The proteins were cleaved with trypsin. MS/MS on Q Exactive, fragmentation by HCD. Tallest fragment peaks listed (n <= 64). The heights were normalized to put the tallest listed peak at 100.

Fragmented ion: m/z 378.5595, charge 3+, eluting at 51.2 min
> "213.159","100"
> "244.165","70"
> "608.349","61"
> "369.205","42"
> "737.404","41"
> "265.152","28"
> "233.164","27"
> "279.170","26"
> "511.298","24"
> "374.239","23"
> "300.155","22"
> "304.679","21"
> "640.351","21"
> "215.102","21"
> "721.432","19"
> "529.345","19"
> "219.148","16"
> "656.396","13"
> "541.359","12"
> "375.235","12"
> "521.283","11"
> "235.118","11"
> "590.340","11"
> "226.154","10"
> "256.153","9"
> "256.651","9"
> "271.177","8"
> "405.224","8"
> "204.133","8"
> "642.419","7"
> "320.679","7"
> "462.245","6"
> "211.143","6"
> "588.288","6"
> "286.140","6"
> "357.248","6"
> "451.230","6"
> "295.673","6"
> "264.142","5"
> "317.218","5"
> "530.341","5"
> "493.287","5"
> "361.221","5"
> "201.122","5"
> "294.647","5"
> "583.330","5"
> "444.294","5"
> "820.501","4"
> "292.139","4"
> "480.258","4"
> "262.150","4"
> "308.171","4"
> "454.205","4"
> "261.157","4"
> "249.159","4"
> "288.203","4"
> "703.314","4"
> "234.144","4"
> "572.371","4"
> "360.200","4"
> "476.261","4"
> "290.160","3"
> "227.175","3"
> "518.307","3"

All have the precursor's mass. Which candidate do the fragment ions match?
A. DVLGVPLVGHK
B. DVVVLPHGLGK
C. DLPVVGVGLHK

DVVVLPHGLGK, candidate B. For the b and y ions, the match counts are 2 for A, 11 for B and 0 for C.

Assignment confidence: confident
Fragment annotation: y2 at 204.133 | b2 at 215.102 | y5++ at 256.153 | PHG internal at 292.139 | y6++ at 304.679 | HGL internal at 308.171 | y3 at 317.218 | y7++ at 361.221 | y4 at 374.239 | LPHG internal at 405.224 | PHGLG internal at 462.245 | y5 at 511.298 | y6 at 608.349 | y7 at 721.432 | y8 at 820.501